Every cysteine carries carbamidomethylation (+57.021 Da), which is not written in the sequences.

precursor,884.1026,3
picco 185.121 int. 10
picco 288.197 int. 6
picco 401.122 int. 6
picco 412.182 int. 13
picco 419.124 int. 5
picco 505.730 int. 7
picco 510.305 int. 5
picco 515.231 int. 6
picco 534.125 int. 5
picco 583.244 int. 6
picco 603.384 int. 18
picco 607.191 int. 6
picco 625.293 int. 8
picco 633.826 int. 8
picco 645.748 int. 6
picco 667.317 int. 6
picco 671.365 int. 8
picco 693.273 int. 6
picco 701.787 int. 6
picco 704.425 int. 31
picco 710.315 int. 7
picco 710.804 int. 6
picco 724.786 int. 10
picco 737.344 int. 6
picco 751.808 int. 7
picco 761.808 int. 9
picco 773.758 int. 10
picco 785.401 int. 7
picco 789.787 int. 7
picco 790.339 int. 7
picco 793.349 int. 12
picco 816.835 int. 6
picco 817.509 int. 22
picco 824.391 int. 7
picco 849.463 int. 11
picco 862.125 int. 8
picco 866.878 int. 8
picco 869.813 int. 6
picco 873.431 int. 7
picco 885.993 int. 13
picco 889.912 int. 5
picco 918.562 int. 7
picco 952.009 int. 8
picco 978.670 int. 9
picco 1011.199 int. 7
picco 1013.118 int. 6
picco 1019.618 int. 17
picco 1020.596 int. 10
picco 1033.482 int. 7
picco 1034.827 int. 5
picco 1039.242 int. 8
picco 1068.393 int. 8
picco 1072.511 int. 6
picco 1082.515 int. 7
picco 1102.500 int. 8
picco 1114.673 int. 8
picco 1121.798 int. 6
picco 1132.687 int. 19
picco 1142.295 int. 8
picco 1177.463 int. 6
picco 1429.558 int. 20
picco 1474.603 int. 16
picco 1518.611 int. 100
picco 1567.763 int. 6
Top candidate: none found
Observed mass: 2649.286 Da

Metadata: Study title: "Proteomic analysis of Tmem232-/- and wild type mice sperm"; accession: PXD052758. Organism(s): Mus musculus. Recorded for this sample: material: sperm from caudal epididymis; time: 8 weeks old; multiplexed genotypes: Tmem232 knockout and wild type. Digestion enzyme: trypsin. Spectra were acquired on timsTOF Pro. Processing: isotope clusters collapsed and converted to charge 1; other peaks left as measured.